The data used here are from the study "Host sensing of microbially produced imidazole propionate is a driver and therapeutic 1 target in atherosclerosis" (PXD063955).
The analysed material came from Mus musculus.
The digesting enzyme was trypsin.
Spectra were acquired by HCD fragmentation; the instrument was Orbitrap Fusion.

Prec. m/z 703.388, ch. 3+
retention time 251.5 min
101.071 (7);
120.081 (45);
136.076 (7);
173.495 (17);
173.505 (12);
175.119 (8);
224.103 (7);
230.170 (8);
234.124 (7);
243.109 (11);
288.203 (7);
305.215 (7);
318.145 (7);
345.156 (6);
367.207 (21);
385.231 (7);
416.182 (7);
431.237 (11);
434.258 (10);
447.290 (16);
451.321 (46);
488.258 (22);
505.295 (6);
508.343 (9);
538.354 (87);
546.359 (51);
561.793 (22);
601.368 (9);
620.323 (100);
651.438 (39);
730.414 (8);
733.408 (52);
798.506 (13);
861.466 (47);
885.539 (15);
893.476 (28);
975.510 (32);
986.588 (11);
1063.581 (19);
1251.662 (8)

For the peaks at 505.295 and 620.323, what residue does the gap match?
Between the peaks lies a gap of 115.028, matching aspartate (D), for which the residue mass is 115.027.

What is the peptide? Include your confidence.
* [TMTpro]-EADIQNFTSFISK[TMTpro] 0.99

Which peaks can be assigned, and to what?
101.07 [Q immonium], 120.08 [F immonium], 243.11 [internal QN], 305.22 [whole tag], 434.26 [b1], 451.32 [y1], 505.30 [b2], 538.35 [y2], 620.32 [b3], 651.44 [y3], 733.41 [b4], 798.51 [y4], 861.47 [b5], 885.54 [y5], 975.51 [b6], 986.59 [y6]

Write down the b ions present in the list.
b1, b2, b3, b4, b5 and b6.

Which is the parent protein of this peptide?
Enoyl-CoA delta isomerase 1, mitochondrial (Eci1, P42125), residues 258 to 270.

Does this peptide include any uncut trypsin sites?
Missed sites: 0.